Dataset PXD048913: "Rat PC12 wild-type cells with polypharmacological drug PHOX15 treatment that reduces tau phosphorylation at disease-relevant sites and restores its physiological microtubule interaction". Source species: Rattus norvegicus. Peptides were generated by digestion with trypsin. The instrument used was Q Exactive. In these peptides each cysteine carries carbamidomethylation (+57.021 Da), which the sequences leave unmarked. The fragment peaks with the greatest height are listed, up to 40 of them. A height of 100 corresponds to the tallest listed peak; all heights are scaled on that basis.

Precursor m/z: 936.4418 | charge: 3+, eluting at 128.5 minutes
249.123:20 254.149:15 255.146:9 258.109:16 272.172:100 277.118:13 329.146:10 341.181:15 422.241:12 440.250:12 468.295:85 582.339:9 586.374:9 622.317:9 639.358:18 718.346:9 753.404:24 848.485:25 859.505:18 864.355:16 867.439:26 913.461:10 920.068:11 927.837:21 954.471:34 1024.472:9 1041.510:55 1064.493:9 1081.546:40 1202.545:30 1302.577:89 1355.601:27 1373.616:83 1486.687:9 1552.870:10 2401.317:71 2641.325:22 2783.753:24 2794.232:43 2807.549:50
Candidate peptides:
- GTLSVMEQFAQEIATCSSNNGNPVPR (confidence 0.99)
PTMs: only the fixed ones
Molecular formula: C116H187N35O42S2
Calculated monoisotopic mass: 2806.3014 Da
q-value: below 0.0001
Species: Rattus norvegicus
Neutral mass: 2806.304 Da
Peak labels: 254.149 is b3-H2O; 255.146 is y2-NH3; 258.109 is internal EQ; 272.172 is y2; 329.146 is internal AQE; 341.181 is b4-H2O; 440.250 is b5-H2O; 468.295 is y4; 582.339 is y5; 639.358 is y6; 718.346 is b7; 753.404 is y7; 867.439 is y8; 954.471 is y9; 1024.472 is y10-NH3; 1041.510 is y10; 1064.493 is b10; 1302.577 is y12; 1355.601 is y13-H2O; 1373.616 is y13; 1486.687 is y14